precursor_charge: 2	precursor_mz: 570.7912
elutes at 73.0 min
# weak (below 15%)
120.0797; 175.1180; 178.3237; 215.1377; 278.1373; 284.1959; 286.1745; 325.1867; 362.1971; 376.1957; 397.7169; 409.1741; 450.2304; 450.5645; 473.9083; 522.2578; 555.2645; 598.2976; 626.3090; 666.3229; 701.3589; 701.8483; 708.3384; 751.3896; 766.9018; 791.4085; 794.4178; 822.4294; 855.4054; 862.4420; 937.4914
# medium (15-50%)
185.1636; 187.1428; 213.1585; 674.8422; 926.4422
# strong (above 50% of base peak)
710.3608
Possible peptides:
1) TLAFWLM[Oxidation]DK (confidence 99%)
Chemical formula: C54H81N11O14S | Calculated mass: 1139.5685 Da | Error: -0.6 ppm | Intensity explained: 21% | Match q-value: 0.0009 | Order taken from the database: T1-L2, M7-K9
Assigned peaks: 187.1428 a2+ | 926.4422 y7+ | 215.1377 b2+ | 855.4054 y6+ | 862.4420 y7-CH4SO+ | 708.3384 y5+ | 286.1745 b3+ | 120.0797 immonium F | 522.2578 y4+ | 409.1741 y3+ | 791.4085 y6-CH4SO+

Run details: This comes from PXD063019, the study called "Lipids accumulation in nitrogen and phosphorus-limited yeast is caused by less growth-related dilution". Organisms in this study: Yarrowia lipolytica and Rhodotorula toruloides. Experimental condition: strain: IFO0880; material: cells; method: label-free data-dependent acquisition, Orbitrap Fusion Lumos. Proteolytic enzyme: trypsin. The technique used to fragment the peptides was HCD.